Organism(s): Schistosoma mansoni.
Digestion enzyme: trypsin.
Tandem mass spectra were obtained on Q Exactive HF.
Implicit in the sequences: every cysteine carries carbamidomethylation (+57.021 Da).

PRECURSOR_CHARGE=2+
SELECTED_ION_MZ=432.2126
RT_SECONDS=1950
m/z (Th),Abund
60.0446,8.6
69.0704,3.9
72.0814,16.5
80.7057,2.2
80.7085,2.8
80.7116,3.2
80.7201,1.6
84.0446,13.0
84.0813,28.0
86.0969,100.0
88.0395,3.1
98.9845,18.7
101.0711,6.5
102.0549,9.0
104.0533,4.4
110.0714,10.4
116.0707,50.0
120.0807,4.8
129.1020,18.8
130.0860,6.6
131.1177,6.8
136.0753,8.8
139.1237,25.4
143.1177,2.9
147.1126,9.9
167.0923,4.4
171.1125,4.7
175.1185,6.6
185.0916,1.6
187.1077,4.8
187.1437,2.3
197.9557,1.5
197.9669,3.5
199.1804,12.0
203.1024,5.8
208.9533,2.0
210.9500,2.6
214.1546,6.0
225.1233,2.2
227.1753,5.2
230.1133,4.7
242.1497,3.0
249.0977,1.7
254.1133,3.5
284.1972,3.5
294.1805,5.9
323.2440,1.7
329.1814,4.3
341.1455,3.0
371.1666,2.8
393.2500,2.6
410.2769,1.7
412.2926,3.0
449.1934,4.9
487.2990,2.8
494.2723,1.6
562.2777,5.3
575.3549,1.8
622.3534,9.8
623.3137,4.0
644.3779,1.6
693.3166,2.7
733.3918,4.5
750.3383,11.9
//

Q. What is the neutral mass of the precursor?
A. Neutral mass = 2 × (m/z − 1.00728) = 862.411 Da.

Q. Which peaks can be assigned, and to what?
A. imm. L/I (86.0969), imm. M (104.0533), a2 (143.1177), b2 (171.1125), y1 (175.1185), y3 (449.1934), y4 (562.2777), y5 (693.3166), y6 (750.3383)

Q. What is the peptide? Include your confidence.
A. IGMLCNR [high]

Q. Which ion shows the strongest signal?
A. Ion imm. L/I is the peak at m/z 86.0969: the immonium ion of leucine or isoleucine.